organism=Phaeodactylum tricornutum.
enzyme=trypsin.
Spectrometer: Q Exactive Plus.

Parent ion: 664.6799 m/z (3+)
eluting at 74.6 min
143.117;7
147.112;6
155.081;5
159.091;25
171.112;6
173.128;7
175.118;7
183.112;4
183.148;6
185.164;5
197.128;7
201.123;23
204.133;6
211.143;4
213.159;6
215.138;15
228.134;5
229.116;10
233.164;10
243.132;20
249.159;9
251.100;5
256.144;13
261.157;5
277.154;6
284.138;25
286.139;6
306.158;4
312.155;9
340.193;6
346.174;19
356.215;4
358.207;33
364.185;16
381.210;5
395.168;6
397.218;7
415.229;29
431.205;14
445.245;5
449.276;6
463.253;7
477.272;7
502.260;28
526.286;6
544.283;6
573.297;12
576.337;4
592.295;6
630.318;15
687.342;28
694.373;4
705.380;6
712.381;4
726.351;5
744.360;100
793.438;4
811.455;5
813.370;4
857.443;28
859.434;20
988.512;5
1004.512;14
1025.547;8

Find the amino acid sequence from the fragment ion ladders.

For the precursor at m/z 664.6799 in charge state 3+, the neutral mass is 1991.018 Da.

y series, read from the C-terminus, beginning at water plus a proton (19.018):
y1 147.112: +128.094 = K
y2 204.133: +57.021 = G
y3 261.157: +57.024 = G
y4 358.207: +97.050 = P
y5 415.229: +57.022 = G
y6 502.260: +87.031 = S
y7 573.297: +71.037 = A
y8 630.318: +57.021 = G
y9 687.342: +57.024 = G
y10 744.360: +57.018 = G
y11 857.443: +113.083 = L/I
y12 1004.512: +147.069 = F
Beyond the last y ion, up to the whole peptide (MH+): 987.51 = a gap (residues unknown)

b series | from N-terminus | start H+ (1.007):
b2 201.123: +200.116 = perhaps L/I + S, or T + V (order unknown)
b3 364.185: +163.062 = Y
b4 477.272: +113.087 = L/I
b5 576.337: +99.065 = V
b6 705.380: +129.043 = E
b8 988.512: +283.132 = perhaps P + W (order unknown)

These steps get as far as <gap 200.116>YLVE<gap 283.132>FLGGGASGPGGK, leaving the gaps open. L = Leu or Ile.

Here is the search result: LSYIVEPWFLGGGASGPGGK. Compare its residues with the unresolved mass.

LS accounts for the 200.116 gap (calc. 200.116).
PW accounts for the 283.132 gap (calc. 283.132).
Total: 1991.015 Da calculated, 1991.018 Da from the precursor.

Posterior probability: 0.99
Annotation: {"int(LG-CO)": 143.117, "y1": 147.112, "int(GP)": 155.081, "immonium W": 159.091, "int(LG)": 171.112, "a2": 173.128, "b2-H2O": 183.112, "int(IV-CO)": 185.164, "b2": 201.123, "y2": 204.133, "int(IV)": 213.159, "int(LGG)": 228.134, "int(VE)": 229.116, "int(YI-CO)": 249.159, "int(SY)": 251.100, "int(PW-CO)": 256.144, "y3": 261.157, "int(YI)": 277.154, "int(PW)": 284.138, "b3-H2O": 346.174, "y4": 358.207, "b3": 364.185, "y5": 415.229, "int(PWF)": 431.205, "a4": 449.276, "int(SYIV)": 463.253, "b4": 477.272, "y6": 502.260, "y7": 573.297, "b5": 576.337, "y8": 630.318, "y9": 687.342, "b6": 705.380, "y10-H2O": 726.351, "y10": 744.360, "y11": 857.443, "b8": 988.512, "y12": 1004.512}